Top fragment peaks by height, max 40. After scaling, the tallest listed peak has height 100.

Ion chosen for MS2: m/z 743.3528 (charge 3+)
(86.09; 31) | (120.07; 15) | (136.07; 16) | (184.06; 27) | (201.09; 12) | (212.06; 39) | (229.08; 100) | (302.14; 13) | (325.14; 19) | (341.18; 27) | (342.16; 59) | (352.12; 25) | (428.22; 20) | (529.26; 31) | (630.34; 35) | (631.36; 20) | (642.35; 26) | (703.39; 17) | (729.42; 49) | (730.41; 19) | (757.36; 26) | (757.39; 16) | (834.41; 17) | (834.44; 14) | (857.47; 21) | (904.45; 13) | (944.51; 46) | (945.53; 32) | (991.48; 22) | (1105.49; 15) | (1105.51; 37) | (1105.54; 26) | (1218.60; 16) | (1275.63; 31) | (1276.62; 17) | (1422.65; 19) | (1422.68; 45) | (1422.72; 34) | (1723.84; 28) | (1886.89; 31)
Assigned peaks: 341.18 -> y(2) +H[Carbamidomethyl]K; 428.22 -> y(3) +S; 529.26 -> y(4) +T; 642.35 -> y(5) +I; 757.36 -> y(6) +D; 904.45 -> y(7) +F; 991.48 -> y(8) +S; 1105.51 -> y(9) +N; 1218.60 -> y(10) +L; 1275.63 -> y(11) +G; 1422.68 -> y(12) +F; 834.41 -> y(14) 2+ +MI; 1723.84 -> y(15) +G; 1886.89 -> y(16) +Y; 229.08 -> b(2) +NN; 342.16 -> b(3) +L; 212.06 -> b(2)-NH3; 325.14 -> b(3)-NH3; 201.09 -> a(2); 86.09 -> L/I immonium; 120.07 -> F immonium; 136.07 -> Y immonium; 1276.62 -> y(11) 13C
Best candidate: NNLYGMIFGLNSFDITSH[Carbamidomethyl]K
Assignment confidence: fair, 75%
Observed mass: 2227.037 Da

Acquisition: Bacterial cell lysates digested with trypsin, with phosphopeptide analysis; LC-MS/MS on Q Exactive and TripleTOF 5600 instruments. Sample details: organism: Helicobacter pylori. Peptides were produced with trypsin as the protease. Fragment m/z values are accurate only to about 0.5.